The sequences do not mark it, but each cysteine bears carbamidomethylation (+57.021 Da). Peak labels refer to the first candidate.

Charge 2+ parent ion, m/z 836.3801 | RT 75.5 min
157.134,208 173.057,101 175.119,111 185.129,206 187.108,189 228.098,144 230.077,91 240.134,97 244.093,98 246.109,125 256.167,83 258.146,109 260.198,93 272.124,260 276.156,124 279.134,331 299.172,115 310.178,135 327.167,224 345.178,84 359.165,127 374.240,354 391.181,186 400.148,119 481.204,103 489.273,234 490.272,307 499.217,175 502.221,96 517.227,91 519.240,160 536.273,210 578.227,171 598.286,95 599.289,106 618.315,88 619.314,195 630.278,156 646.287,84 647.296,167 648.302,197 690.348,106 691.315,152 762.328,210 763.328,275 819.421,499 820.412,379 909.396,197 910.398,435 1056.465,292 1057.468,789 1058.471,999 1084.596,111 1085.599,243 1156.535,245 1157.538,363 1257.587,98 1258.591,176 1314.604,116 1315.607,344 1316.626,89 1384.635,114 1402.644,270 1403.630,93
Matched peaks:
- 276.156: y2
- 391.181: y3
- 519.240: y4
- 647.296: y5
- 762.328: y6
- 909.396: y7
- 1056.465: y8
- 173.057: b2
- 272.124: b3
- 517.227: b6
- 258.146: y2-H2O
- 502.221: y4-NH3
- 630.278: y5-NH3
- 648.302: y11-H2O++
- 499.217: b6-H2O
- 598.286: b7-H2O
- 228.098: int SGT-H2O
- 246.109: int SGT
- 345.178: int VSGT
Candidate peptides:
#1 GDVSGTVFFDQQDEK: confident
Formula: C72H106N18O28
Monoisotopic mass: 1670.7424 Da
Precursor mass error: +1.9 ppm
Intensity explained: 23%
Bonds covered: 10 of 14
Protein: Superoxide dismutase [Cu-Zn] (P82205)
Taxon: Bombyx mori

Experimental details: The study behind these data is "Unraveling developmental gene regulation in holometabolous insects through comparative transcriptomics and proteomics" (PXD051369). Sample species: Bombyx mori. Sample conditions: material: whole animal; time: egg, freshly laid (white); stage: egg. Proteolysis: trypsin. Spectra were acquired by HCD fragmentation; the instrument was Orbitrap Exploris 480.